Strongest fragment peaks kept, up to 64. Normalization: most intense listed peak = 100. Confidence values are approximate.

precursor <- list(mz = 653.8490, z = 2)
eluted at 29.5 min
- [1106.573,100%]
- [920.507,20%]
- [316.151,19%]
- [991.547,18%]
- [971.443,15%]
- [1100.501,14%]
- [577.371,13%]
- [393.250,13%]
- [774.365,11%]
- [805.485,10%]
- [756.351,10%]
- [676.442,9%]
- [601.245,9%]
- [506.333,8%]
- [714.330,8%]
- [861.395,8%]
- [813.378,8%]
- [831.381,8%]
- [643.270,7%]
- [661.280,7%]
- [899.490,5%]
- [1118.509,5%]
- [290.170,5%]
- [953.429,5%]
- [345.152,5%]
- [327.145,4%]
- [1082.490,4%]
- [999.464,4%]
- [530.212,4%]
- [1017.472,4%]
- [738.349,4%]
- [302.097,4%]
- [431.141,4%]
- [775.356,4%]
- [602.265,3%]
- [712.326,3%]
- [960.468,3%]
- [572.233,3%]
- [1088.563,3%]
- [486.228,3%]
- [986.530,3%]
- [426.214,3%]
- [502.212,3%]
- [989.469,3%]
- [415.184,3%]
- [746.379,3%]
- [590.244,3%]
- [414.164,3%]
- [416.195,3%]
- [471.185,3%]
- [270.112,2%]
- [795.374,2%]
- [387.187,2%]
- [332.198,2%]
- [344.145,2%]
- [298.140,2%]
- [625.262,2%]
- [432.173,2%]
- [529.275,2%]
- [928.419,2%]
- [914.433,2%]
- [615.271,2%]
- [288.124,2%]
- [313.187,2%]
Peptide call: TVDADEVALFVK, probability 0.99
PTMs: none
Matched intensity: 52%
Bond coverage: 8 of 11
Protein's organism: Myxococcus xanthus
Observed mass: 1305.683 Da
Ions assigned:
- [1106.573,100%] <y10>
- [920.507,20%] <y8>
- [316.151,19%] <b3>
- [991.547,18%] <y9>
- [971.443,15%] <unknown>
- [1100.501,14%] <unknown>
- [577.371,13%] <y5>
- [393.250,13%] <y3>
- [774.365,11%] <unknown>
- [805.485,10%] <y7>
- [756.351,10%] <unknown>
- [676.442,9%] <y6>
- [601.245,9%] <unknown>
- [506.333,8%] <y4>
- [714.330,8%] <unknown>
- [861.395,8%] <unknown>
- [813.378,8%] <unknown>
- [831.381,8%] <unknown>
- [643.270,7%] <unknown>
- [661.280,7%] <unknown>
- [899.490,5%] <unknown>
- [1118.509,5%] <unknown>
- [290.170,5%] <unknown>
- [953.429,5%] <unknown>
- [345.152,5%] <unknown>
- [327.145,4%] <unknown>
- [1082.490,4%] <unknown>
- [999.464,4%] <unknown>
- [530.212,4%] <unknown>
- [1017.472,4%] <unknown>
- [738.349,4%] <unknown>
- [302.097,4%] <internal DAD>
- [431.141,4%] <internal DADE>
- [775.356,4%] <unknown>
- [602.265,3%] <unknown>
- [712.326,3%] <unknown>
- [960.468,3%] <unknown>
- [572.233,3%] <unknown>
- [1088.563,3%] <y10-H2O>
- [486.228,3%] <unknown>
- [986.530,3%] <unknown>
- [426.214,3%] <unknown>
- [502.212,3%] <b5>
- [989.469,3%] <unknown>
- [415.184,3%] <internal ADEV>
- [746.379,3%] <unknown>
- [590.244,3%] <unknown>
- [414.164,3%] <unknown>
- [416.195,3%] <unknown>
- [471.185,3%] <unknown>
- [270.112,2%] <unknown>
- [795.374,2%] <unknown>
- [387.187,2%] <b4>
- [332.198,2%] <internal ALF>
- [344.145,2%] <internal DEV>
- [298.140,2%] <b3-H2O>
- [625.262,2%] <unknown>
- [432.173,2%] <unknown>
- [529.275,2%] <unknown>
- [928.419,2%] <unknown>
- [914.433,2%] <unknown>
- [615.271,2%] <unknown>
- [288.124,2%] <unknown>
- [313.187,2%] <unknown>

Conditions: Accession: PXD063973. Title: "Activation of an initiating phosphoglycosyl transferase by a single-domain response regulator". The sample originates from Myxococcus xanthus DK 1622. Sample conditions: strain: DK1622 background; material: cells. For digestion, trypsin was used. Fragment spectra were generated by HCD and measured on Orbitrap Exploris 480.